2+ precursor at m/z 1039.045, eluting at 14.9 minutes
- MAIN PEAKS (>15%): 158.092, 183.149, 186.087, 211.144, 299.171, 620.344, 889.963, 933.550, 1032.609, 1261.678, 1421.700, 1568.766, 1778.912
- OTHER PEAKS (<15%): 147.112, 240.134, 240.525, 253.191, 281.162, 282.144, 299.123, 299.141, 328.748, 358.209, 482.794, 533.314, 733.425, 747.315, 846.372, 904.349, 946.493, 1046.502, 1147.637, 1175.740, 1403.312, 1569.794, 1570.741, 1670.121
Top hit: NALPLFC[Carbamidomethyl]NDVSLLSC[Carbamidomethyl]ILK
Certainty: 0.50
Other contenders: NALPLFC[Carbamidomethyl]NDVSLLSC[Carbamidomethyl]LLK, probability 0.50
Neutral mass: 2076.075 Da
Peak assignments, assuming the first: 147.112 y1+, 158.092 a2+, 183.149 int(LP-CO), 186.087 b2+, 211.144 int(LP), 281.162 b3-H2O+, 282.144 b3-NH3+, 299.171 b3+, 358.209 int(PLF), 533.314 y4+, 620.344 y5+, 733.425 y6+, 747.315 int(PLFC[Carbamidomethyl]ND), 889.963 y15++, 933.550 y8+, 946.493 y16++, 1032.609 y9+, 1147.637 y10+, 1261.678 y11+, 1421.700 y12+, 1568.766 y13+, 1778.912 y15+

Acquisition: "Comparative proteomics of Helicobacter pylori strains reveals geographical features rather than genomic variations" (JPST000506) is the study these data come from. Experimental condition: organism: Helicobacter pylori. Proteolysis: trypsin.